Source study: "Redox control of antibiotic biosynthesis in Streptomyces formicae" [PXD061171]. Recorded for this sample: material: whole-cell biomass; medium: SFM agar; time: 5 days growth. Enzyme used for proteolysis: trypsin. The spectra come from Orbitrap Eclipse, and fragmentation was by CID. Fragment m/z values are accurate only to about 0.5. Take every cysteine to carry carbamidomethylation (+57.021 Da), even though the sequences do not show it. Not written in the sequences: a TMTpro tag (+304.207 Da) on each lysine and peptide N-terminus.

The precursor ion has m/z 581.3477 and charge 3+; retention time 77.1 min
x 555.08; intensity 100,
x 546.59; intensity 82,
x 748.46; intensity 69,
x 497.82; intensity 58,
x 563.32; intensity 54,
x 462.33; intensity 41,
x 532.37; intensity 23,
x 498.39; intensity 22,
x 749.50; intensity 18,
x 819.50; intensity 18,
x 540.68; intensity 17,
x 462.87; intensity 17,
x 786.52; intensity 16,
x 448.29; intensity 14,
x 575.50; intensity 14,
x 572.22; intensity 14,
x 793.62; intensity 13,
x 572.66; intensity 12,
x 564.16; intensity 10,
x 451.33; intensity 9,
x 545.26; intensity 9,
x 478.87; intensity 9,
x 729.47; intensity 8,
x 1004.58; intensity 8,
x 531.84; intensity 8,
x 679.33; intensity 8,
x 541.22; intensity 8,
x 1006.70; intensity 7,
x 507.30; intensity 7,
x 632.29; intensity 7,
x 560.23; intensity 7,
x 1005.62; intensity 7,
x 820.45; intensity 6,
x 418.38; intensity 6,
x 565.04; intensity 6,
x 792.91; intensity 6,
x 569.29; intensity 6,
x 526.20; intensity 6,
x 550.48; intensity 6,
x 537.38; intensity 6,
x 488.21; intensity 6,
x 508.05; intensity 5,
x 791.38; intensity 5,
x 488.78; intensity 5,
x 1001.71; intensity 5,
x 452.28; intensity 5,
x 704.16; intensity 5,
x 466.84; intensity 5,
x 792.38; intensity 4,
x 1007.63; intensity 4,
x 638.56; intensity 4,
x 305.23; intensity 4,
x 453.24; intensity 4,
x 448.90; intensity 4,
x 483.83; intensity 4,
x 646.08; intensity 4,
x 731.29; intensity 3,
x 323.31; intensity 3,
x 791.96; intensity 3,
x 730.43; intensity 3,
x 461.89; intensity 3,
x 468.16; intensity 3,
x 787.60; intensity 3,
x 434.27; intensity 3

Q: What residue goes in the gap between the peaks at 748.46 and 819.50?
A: Gap of 71.04 observed, consistent with residue mass 71.04 for alanine (A).

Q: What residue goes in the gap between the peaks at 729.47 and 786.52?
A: Gap of 57.05 observed, consistent with residue mass 57.02 for glycine (G).

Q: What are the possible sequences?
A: LPTLGHAPYTVLR [99%]

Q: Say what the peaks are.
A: 418.38 is b1; 462.33 is b6^2; 478.87 is y8^2; 488.21 is y4; 497.82 is b7^2; 507.30 is y9^2; 546.59 is b8^2; 555.08 is y10-H2O^2; 575.50 is parent-H2O^3; 729.47 is b4; 730.43 is b4+i; 748.46 is y6; 749.50 is y6+i; 786.52 is b5; 787.60 is b5+i; 819.50 is y7; 820.45 is y7+i

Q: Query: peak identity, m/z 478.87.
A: The ion y8^2 accounts for m/z 478.87: the last 8 residues (HAPYTVLR), charge 2+.

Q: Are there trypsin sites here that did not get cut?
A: No missed sites.

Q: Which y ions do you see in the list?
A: y4, y6, y7, y8 and y9.